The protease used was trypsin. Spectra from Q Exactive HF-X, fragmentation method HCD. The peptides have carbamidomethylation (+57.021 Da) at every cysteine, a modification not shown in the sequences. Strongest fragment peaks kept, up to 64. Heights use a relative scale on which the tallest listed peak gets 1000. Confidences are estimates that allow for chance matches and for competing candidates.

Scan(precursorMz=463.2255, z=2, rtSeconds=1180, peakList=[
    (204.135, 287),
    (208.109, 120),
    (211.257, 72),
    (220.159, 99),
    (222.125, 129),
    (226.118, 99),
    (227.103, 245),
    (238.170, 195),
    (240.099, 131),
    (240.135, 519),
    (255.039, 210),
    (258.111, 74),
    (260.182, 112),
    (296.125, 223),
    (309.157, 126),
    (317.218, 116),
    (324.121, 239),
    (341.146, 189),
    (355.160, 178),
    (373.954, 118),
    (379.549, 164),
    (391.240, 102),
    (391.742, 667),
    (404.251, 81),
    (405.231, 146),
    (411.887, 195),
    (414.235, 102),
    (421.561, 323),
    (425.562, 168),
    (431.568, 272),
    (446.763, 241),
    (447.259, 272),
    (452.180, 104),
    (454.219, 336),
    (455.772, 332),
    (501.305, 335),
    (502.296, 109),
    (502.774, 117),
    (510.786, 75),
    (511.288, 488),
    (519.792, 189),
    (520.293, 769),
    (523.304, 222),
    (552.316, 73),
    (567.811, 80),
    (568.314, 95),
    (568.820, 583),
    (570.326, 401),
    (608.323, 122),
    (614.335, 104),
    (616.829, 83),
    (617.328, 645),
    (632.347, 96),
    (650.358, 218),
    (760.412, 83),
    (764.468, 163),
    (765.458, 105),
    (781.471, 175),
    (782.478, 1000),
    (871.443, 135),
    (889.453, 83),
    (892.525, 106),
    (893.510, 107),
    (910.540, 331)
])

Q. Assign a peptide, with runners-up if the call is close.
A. EKS[Phospho]PSLGK (99%)

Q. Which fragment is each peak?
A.
ion	m/z
y2	204.135
y3	317.218
y4	404.251
y5	501.305
y6-H3PO4	570.326
b2-H2O	240.135
precursor-H3PO4²⁺	414.235
precursor-H2O²⁺	454.219

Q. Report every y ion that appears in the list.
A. y2, y3, y4 and y5.

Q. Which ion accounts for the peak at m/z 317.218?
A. For m/z 317.218, the assignment is y3: the last 3 residues (LGK), charge 1+.

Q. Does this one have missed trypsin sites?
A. 1 altogether: after K2.

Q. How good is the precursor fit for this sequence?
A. Since the calculated m/z is 463.2232, the error works out to +5.1 ppm.